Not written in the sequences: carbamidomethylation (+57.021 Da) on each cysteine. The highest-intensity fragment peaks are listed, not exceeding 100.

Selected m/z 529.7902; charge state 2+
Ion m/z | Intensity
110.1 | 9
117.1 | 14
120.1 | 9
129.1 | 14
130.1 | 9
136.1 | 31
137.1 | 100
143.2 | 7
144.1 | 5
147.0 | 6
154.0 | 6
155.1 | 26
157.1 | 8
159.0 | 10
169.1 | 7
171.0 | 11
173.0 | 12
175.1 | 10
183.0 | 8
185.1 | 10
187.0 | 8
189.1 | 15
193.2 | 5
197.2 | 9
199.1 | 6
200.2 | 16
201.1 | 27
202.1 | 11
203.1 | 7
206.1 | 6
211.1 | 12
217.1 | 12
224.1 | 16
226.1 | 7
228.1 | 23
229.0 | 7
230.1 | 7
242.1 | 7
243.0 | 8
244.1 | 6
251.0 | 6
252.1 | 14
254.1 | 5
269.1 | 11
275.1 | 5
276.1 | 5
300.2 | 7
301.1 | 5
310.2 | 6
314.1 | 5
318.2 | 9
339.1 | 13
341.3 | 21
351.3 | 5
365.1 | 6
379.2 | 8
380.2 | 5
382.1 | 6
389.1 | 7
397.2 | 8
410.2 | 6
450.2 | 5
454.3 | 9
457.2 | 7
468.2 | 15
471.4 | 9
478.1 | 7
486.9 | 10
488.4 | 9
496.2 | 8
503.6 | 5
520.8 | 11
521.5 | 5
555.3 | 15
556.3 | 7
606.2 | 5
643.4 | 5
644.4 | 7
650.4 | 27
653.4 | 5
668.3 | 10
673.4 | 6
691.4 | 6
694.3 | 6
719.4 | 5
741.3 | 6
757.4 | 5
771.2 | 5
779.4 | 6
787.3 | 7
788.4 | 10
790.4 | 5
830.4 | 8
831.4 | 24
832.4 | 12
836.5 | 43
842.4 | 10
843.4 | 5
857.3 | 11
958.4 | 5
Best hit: VQYLSAQNK(+8)
Estimated confidence: 99%
Calculated mass: 1057.5648 Da
Cleavages seen: 7 of 8
Order taken from the database: V1-Q2
Assignments: [(155.1, "y1 +K(+8)"), (269.1, "y2 +N"), (397.2, "y3 +Q"), (468.2, "y4 +A"), (555.3, "y5 +S"), (668.3, "y6 +L"), (831.4, "y7 +Y"), (228.1, "b2 +VQ"), (790.4, "b7"), (137.1, "y1-H2O"), (252.1, "y2-NH3"), (379.2, "y3-H2O"), (450.2, "y4-H2O"), (211.1, "b2-NH3"), (644.4, "b6-H2O"), (200.2, "a2"), (520.8, "parent-H2O++"), (136.1, "immonium Y"), (556.3, "y5 13C"), (832.4, "y7 13C")]

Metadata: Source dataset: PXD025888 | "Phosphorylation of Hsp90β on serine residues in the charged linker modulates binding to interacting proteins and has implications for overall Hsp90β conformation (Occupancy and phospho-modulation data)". This one is from Homo sapiens. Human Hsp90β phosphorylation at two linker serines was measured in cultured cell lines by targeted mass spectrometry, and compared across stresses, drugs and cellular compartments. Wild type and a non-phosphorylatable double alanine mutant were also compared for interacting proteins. The mass spectrometer was Orbitrap Fusion. The fragment scans are low resolution (about ±0.5 m/z).